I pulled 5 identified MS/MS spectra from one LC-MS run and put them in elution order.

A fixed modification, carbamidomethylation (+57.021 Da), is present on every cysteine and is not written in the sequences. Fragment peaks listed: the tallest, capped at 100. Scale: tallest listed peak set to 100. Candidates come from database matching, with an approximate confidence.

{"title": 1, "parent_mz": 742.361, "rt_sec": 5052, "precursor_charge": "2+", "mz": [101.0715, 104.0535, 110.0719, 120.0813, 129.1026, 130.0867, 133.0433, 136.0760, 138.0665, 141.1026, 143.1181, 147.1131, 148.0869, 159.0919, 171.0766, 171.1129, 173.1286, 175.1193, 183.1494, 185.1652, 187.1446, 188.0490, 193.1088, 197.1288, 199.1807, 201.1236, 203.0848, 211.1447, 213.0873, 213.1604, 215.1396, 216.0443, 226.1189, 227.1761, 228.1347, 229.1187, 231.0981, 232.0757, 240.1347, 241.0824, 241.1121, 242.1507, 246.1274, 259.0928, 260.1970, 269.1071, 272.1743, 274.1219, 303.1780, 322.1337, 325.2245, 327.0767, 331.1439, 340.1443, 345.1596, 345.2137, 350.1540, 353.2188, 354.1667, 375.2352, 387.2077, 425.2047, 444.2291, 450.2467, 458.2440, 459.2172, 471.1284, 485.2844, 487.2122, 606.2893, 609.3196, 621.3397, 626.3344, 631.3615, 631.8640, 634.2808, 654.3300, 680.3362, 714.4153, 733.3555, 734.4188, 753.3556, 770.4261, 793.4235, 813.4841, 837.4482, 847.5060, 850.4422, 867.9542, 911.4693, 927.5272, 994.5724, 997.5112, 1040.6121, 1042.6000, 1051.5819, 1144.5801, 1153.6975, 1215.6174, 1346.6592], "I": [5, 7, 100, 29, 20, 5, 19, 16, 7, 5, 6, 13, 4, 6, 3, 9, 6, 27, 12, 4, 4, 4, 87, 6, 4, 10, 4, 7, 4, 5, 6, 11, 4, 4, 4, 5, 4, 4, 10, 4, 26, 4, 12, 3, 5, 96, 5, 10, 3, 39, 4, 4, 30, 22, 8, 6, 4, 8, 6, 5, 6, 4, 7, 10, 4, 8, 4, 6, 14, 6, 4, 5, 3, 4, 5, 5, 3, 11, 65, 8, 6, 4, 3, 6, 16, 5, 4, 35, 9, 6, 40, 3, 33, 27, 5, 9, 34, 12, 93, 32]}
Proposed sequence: HMAFFGLTEFQR - 99%
Calculated mass: 1482.7078 Da
Cleavages seen: 10 of 11
Precursor neutral mass: 1482.707 Da
Order not shown by the fragments: T8-E9
Fragment assignments: imm Q 101.0715 | imm M 104.0535 | imm H 110.0719 | imm F 120.0813 | y1 175.1193 | internal LT-CO 187.1446 | internal LT-H2O 197.1288 | internal MA 203.0848 | internal TE-H2O 213.0873 | internal LT 215.1396 | internal TE 231.0981 | a2 241.1121 | b2 269.1071 | y2 303.1780 | b3-H2O 322.1337 | b3 340.1443 | internal MAF 350.1540 | y3 450.2467 | a4 459.2172 | b4 487.2122 | a5 606.2893 | b5 634.2808 | y5 680.3362 | precursor-H2O++ 733.3555 | y6 793.4235 | y7 850.4422 | y8 997.5112 | y9 1144.5801 | y10 1215.6174 | y11 1346.6592
Likely also present: VACLLNVPIESLR/2 at m/z 742.42, with b2 171.1129 | b3 331.1439 | y3 375.2352 | b4 444.2291 | y6 714.4153 | b7 770.4261 | y7 813.4841 | y8 927.5272 | y9 1040.6121 | y10 1153.6975

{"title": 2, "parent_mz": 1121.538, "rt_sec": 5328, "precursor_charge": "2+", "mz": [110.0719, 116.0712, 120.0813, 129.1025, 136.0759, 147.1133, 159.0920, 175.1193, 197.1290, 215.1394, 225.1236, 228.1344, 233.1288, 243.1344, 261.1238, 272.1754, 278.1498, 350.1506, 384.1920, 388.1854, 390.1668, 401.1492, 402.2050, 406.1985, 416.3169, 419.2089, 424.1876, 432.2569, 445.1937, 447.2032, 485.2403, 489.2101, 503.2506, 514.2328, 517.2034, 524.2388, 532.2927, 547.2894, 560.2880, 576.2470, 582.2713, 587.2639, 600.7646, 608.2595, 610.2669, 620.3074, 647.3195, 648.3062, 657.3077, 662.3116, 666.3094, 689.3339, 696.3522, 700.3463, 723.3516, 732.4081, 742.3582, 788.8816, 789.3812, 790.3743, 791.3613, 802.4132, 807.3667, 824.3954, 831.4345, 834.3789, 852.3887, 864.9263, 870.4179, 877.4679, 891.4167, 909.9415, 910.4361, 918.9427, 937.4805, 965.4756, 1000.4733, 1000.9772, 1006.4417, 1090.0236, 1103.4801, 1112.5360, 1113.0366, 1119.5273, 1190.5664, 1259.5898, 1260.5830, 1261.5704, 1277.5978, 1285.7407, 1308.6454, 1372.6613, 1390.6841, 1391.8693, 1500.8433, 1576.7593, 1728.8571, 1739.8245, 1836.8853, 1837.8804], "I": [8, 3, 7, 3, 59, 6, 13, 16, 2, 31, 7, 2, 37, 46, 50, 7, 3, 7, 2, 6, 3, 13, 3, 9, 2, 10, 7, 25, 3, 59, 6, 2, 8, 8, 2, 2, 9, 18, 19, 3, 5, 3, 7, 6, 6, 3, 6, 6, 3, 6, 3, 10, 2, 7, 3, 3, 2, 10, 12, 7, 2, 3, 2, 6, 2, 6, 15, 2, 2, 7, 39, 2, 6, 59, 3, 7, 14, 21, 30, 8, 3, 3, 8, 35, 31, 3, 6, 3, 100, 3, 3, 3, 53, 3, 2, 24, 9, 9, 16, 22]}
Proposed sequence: ELYPYWISALDTQDDKER - 99%
Calculated mass: 2241.0590 Da
Cleavages seen: 15 of 17
Precursor neutral mass: 2241.061 Da
Order not shown by the fragments: E1-L2, K16-E17
Fragment assignments: imm Y 136.0759 | imm W 159.0920 | y1 175.1193 | a2 215.1394 | b2-H2O 225.1236 | internal YP-CO 233.1288 | b2 243.1344 | internal YP 261.1238 | internal YW 350.1506 | b3-H2O 388.1854 | b3 406.1985 | internal YPY 424.1876 | y3 432.2569 | internal PYW 447.2032 | b4-H2O 485.2403 | b4 503.2506 | y4 547.2894 | internal PYWI 560.2880 | internal YPYW 610.2669 | internal PYWIS 647.3195 | b5-H2O 648.3062 | y5 662.3116 | b5 666.3094 | y13++ 788.8816 | y13++ 13C 789.3812 | y6 790.3743 | a6 824.3954 | b6-H2O 834.3789 | b6 852.3887 | y14++ 870.4179 | y7 891.4167 | y15-H2O++ 909.9415 | y15-NH3++ 910.4361 | y15++ 918.9427 | a7 937.4805 | b7 965.4756 | y16++ 1000.4733 | y16++ 13C 1000.9772 | y8 1006.4417 | precursor-H2O++ 1112.5360 | precursor-H2O++ 13C 1113.0366 | y9 1119.5273 | y10 1190.5664 | y11-H2O 1259.5898 | y11-NH3 1260.5830 | y11 1277.5978 | y12-H2O 1372.6613 | y12 1390.6841 | y13 1576.7593 | y14 1739.8245 | y15 1836.8853 | y15 13C 1837.8804

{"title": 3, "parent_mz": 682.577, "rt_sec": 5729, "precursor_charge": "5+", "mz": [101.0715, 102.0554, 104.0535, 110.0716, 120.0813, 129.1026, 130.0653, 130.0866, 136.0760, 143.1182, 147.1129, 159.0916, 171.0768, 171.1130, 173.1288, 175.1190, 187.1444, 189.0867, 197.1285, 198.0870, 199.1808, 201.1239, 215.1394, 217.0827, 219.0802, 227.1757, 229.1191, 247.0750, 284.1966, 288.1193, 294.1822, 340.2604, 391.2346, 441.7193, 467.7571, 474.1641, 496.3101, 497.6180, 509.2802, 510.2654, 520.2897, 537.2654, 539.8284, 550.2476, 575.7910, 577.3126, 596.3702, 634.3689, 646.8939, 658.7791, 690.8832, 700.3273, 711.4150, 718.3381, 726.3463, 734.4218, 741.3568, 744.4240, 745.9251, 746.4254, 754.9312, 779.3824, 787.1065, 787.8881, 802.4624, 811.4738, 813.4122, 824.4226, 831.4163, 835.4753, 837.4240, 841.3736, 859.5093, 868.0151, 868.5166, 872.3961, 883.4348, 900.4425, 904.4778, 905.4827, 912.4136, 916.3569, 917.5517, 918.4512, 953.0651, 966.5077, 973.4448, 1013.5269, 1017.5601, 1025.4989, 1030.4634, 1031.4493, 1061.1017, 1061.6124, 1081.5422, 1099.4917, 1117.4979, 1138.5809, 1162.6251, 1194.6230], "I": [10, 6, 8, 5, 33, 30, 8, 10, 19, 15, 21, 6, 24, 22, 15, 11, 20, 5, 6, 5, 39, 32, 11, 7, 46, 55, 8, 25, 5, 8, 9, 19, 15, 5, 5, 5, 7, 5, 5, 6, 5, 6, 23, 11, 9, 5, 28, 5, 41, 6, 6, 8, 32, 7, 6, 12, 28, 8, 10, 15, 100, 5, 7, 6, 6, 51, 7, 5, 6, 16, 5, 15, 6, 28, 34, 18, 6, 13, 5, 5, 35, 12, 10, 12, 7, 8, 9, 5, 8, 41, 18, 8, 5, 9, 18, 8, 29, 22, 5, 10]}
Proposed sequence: EFKPTDISLQQSEAVILSETISPLRPQRPK at M+1 - 90%
Calculated mass: 3406.8460 Da
Cleavages seen: 14 of 29
Precursor neutral mass: 3407.849 Da (M+1 peak)
Order not shown by the fragments: E1-D6, I7-S8, L9-Q11, S12-E13, P23-P29
Fragment assignments: imm Q 101.0715 | a1 102.0554 | imm F 120.0813 | y1-H2O 129.1026 | y1-NH3 130.0866 | y1 147.1129 | internal AVI 284.1966 | internal SEA 288.1193 | y8++ 496.3101 | y9++ 539.8284 | y10++ 596.3702 | y11++ 646.8939 | b6-H2O 700.3273 | y12++ 711.4150 | b6 718.3381 | y13-H2O++ 745.9251 | y13-H2O++ 13C 746.4254 | y13++ 754.9312 | b14-NH3++ 779.3824 | b14++ 787.8881 | y14-H2O++ 802.4624 | y14++ 811.4738 | b7-H2O 813.4122 | b15++ 837.4240 | y15-NH3++ 859.5093 | y15++ 868.0151 | y15++ 13C 868.5166 | b8-H2O 900.4425 | y16++ 917.5517 | b8 918.4512 | y17++ 953.0651 | b9-H2O 1013.5269 | y19++ 1061.1017 | y9-NH3 1061.6124

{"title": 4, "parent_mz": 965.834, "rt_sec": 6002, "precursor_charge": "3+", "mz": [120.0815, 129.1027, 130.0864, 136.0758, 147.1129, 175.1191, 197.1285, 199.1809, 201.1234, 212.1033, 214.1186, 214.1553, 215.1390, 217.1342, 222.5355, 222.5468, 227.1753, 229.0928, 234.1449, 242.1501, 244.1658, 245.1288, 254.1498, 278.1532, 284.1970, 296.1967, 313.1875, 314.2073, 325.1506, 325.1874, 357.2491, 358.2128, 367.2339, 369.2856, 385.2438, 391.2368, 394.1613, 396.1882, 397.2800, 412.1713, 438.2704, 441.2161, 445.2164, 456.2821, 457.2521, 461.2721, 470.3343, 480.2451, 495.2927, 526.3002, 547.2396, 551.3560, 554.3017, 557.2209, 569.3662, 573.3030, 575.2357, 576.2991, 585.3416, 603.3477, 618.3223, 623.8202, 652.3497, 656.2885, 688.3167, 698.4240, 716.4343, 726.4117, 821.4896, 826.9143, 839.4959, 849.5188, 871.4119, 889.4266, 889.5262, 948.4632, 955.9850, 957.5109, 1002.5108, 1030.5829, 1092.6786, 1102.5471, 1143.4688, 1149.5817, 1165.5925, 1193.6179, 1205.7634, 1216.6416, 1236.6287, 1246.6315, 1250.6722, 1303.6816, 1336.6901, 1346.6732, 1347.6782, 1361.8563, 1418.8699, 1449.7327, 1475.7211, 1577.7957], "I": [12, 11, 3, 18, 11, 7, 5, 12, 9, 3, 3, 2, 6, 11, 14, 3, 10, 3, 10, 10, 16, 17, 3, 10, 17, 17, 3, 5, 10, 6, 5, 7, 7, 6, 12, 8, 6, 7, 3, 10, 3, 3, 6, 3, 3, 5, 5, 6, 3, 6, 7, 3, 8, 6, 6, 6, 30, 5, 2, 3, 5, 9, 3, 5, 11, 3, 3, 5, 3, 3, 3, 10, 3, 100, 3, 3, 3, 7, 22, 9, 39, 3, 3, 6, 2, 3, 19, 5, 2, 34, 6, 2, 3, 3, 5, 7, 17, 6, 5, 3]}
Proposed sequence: LLGLTAFGTTSSATVNNPFLPSEDQVSK at M+1 - 85%
Calculated mass: 2893.4709 Da
Cleavages seen: 13 of 27
Precursor neutral mass: 2894.480 Da (M+1 peak)
Order not shown by the fragments: T5-A6, G8-N17, P21-E23, Q25-V26
Fragment assignments: imm F 120.0815 | y1-H2O 129.1027 | y1-NH3 130.0864 | y1 147.1129 | a2 199.1809 | b2 227.1753 | y2 234.1449 | b3 284.1970 | internal PFL 358.2128 | a4 369.2856 | internal LGLT 385.2438 | b4 397.2800 | y8++ 445.2164 | y4 461.2721 | b6-H2O 551.3560 | internal PSEDQ 557.2209 | b6 569.3662 | y5 576.2991 | y11++ 623.8202 | internal PSEDQV 656.2885 | y6-NH3 688.3167 | b7-H2O 698.4240 | b7 716.4343 | y8-H2O 871.4119 | y8 889.4266 | y9 1002.5108 | y10 1149.5817 | y11 1246.6315 | b14-H2O 1303.6816

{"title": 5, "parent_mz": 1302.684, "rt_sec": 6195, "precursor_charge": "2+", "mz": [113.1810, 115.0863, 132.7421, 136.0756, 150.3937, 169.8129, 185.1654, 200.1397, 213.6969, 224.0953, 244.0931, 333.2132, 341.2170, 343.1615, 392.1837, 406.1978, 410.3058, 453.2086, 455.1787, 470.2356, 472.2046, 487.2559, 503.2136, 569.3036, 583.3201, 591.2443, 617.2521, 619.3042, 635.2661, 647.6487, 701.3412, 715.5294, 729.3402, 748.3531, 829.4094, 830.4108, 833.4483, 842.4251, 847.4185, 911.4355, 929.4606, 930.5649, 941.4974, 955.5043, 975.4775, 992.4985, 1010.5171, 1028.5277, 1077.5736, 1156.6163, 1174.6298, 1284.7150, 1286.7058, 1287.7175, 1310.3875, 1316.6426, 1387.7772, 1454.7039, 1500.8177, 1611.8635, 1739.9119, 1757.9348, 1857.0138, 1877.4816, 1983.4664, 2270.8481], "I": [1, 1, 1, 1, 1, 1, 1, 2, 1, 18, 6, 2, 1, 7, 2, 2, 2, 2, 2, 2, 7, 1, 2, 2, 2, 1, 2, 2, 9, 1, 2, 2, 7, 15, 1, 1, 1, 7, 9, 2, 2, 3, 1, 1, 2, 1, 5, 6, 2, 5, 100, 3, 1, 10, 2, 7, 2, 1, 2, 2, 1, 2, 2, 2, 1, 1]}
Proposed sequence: DQVEYLVQQNVIPPFCNLLSVK at M+1 - 90%
Calculated mass: 2602.3465 Da
Cleavages seen: 13 of 21
Precursor neutral mass: 2603.353 Da (M+1 peak)
Order not shown by the fragments: D1-Q2, N10-V11, P14-F15, C16-L19, S20-K22
Fragment assignments: imm Y 136.0756 | b2 244.0931 | y3 333.2132 | internal LVQ 341.2170 | b3 343.1615 | internal VEY 392.1837 | internal EYL 406.1978 | b4-NH3 455.1787 | internal VQQN 470.2356 | b4 472.2046 | b5-H2O 617.2521 | b5 635.2661 | internal PPFCNL 729.3402 | b6 748.3531 | b7-H2O 829.4094 | b7-H2O 13C 830.4108 | y7 833.4483 | b7 847.4185 | b8 975.4775 | y9 1077.5736 | y10-H2O 1156.6163 | y10 1174.6298 | y11 1287.7175 | b11 1316.6426 | y13 1500.8177 | y14-NH3 1611.8635 | y15-NH3 1739.9119

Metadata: The sample was prepared from Homo sapiens. Enzymatic digestion was performed using trypsin. Note that fragmentation was by HCD.